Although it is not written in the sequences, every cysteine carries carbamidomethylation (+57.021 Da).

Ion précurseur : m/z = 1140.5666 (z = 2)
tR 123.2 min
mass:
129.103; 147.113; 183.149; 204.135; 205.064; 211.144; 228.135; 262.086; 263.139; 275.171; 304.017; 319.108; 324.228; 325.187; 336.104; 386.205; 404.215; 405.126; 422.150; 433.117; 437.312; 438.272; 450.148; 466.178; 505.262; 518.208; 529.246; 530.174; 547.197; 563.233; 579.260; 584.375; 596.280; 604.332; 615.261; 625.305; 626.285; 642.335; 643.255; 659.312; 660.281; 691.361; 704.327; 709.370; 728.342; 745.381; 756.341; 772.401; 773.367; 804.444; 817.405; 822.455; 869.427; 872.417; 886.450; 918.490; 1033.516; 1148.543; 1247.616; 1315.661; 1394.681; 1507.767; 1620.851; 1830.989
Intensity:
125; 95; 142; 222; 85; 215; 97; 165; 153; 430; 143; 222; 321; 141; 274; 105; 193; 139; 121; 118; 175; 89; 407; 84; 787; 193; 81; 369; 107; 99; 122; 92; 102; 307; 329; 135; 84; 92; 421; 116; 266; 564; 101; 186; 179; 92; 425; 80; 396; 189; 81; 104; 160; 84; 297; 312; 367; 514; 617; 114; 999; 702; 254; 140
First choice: M[Oxidation]GMNPLLLFVDDNLSVTEAGK - fair, 80% / MGM[Oxidation]NPLLLFVDDNLSVTEAGK - speculative, 15%
Measured neutral mass: 2279.119 Da
Peaks accounted for for the leading candidate: y1-H2O+ (129.103), y1+ (147.113), int(PL-CO) (183.149), y2+ (204.135), b2+ (205.064), int(PL) (211.144), int(NL) (228.135), y3+ (275.171), int(PLL) (324.228), int(NPL) (325.187), b3+ (336.104), y4-H2O+ (386.205), y4+ (404.215), a4+ (422.150), b4-NH3+ (433.117), int(PLLL) (437.312), int(NPLL) (438.272), b4+ (450.148), y5+ (505.262), b5-NH3+ (530.174), b5+ (547.197), y6+ (604.332), b6-NH3+ (643.255), b6+ (660.281), y7+ (691.361), b7-CH4SO+ (709.370), y14-H2O++ (745.381), b7-NH3+ (756.341), b7+ (773.367), y8+ (804.444), b8-CH4SO+ (822.455), b8-NH3+ (869.427), b8+ (886.450), y9+ (918.490), b9+ (1033.516), y11+ (1148.543), b11+ (1247.616), y13+ (1394.681), y14+ (1507.767), y15+ (1620.851), y17+ (1830.989)

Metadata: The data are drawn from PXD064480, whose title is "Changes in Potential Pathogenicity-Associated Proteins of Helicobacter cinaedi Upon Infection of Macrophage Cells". Source organism: Helicobacter cinaedi CCUG 18818 = ATCC BAA-847. Sample conditions: strain: ATCC BAA-847. Proteins were subjected to digestion with trypsin. Mass spectrometer: Q Exactive HF.